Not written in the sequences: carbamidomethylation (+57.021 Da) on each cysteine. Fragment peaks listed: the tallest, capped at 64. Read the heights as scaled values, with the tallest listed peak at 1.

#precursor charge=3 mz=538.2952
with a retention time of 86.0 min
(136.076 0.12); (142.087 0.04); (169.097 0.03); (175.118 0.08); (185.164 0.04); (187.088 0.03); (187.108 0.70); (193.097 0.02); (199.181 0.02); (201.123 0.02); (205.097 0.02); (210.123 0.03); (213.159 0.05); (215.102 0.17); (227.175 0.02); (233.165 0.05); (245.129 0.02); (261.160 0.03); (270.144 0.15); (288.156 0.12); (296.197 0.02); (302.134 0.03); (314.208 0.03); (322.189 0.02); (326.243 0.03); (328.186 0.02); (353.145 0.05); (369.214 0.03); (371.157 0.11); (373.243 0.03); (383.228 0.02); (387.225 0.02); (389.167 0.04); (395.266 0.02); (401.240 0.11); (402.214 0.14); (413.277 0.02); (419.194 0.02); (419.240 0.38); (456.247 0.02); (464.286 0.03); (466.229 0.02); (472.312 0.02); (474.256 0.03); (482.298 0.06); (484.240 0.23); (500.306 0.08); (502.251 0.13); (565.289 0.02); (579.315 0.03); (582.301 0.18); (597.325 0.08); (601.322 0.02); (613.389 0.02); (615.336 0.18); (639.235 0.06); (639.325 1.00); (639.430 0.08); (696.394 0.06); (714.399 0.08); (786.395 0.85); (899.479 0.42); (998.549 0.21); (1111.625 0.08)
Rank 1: DVSSIIVLFGYPFR
Estimated probability: 99%
PTMs: none
Elemental formula: C78H117N17O20
Monoisotopic mass: 1611.8661 Da
Precursor mass error: -1.4 ppm
Matched intensity: 89%
Bond coverage: 12 of 13
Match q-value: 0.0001
From protein: Synaptophysin-like protein 2 (Sypl2, O89104)
Location: 72-85
Protein's organism: Mus musculus
Neutral mass: 1611.864 Da
Peak identities:
136.076	imm Y
175.118	y1+
185.164	IV-CO internal
187.108	a2+
199.181	II-CO internal
201.123	SI internal
205.097	FG internal
210.123	y3++
213.159	IV internal
215.102	b2+
227.175	II internal
233.165	LF-CO internal
245.129	PF internal
261.160	LF internal
270.144	SSI-H2O internal
288.156	SSI internal
296.197	SII-H2O internal
302.134	b3+
314.208	SII internal
322.189	y2+
326.243	IIV internal
371.157	b4-H2O+
387.225	VSSI internal
389.167	b4+
401.240	SSII internal
402.214	y3-NH3+
413.277	SIIV internal
419.240	y3+
474.256	a5+
484.240	b5-H2O+
502.251	b5+
582.301	y4+
597.325	b6-H2O+
615.336	b6+
639.325	y5+
696.394	b7-H2O+
714.399	b7+
786.395	y6+
899.479	y7+
998.549	y8+
1111.625	y9+

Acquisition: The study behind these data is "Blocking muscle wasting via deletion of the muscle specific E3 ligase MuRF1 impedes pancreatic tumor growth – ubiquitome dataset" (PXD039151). The sample was obtained from Mus musculus. Tibialis anterior muscles pooled per group (3-6 mice), proteins extracted and trypsin digested, diGly (K-ε-GG) peptides enriched with the PTMScan Ubiquitin Remnant Motif kit, LC-MS/MS on Orbitrap Fusion Lumos. Experimental condition: material: tibialis anterior muscle (pooled); extract: diGly (K-ε-GG) ubiquitin remnant peptide enrichment. Peptides were generated by digestion with trypsin. Instrument = Orbitrap Fusion Lumos; fragmentation = HCD.